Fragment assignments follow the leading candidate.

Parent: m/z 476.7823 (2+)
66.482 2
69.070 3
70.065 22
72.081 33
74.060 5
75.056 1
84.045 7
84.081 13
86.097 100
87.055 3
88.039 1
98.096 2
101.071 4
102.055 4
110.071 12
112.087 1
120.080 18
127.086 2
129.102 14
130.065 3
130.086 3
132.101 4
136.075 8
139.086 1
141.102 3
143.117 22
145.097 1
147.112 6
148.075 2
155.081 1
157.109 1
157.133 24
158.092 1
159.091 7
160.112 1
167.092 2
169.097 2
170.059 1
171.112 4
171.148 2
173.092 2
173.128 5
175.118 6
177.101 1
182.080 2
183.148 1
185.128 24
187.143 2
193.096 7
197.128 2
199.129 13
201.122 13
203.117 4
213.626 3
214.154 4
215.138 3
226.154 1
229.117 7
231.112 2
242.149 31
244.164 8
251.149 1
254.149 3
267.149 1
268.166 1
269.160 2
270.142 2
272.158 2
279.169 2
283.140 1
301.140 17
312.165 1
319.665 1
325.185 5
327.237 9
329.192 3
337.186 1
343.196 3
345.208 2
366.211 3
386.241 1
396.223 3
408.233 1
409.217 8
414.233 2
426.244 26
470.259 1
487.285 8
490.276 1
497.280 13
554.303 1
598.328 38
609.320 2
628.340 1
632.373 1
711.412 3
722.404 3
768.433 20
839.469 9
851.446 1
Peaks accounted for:
  70.065 immonium P
  74.060 immonium T
  86.097 immonium L/I
  112.087 immonium R-17
  127.086 int(PG-28)
  141.102 int(AP-28)
  143.117 int(GI-28)
  145.097 int(TA-28)
  155.081 int(PG)
  157.109 y(1)-18
  157.133 a(2)
  158.092 y(1)-17
  169.097 int(AP)
  171.112 int(GI)
  173.092 int(TA)
  175.118 y(1)
  185.128 b(2)
  187.143 int(IT-28)
  197.128 int(IT-18)
  214.154 a(3)
  215.138 int(IT)
  242.149 b(3)
  254.149 int(GIT-18)
  270.142 int(TAP)
  272.158 int(GIT)
  312.165 y(3)-17
  329.192 y(3)
  343.196 int(AGIT)
  408.233 y(4)-18
  409.217 y(4)-17
  426.244 y(4)
  497.280 y(5)
  598.328 y(6)
  711.412 y(7)
  768.433 y(8)
  839.469 y(9)
Assignment: IAGITAPPGR 0.50; or IAGLTAPPGR 0.50
Mass alone cannot separate the I and L versions.
Measured neutral mass: 951.550 Da

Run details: Experimental condition: material: liver. The sample was digested using trypsin. Fragmentation was carried out by HCD.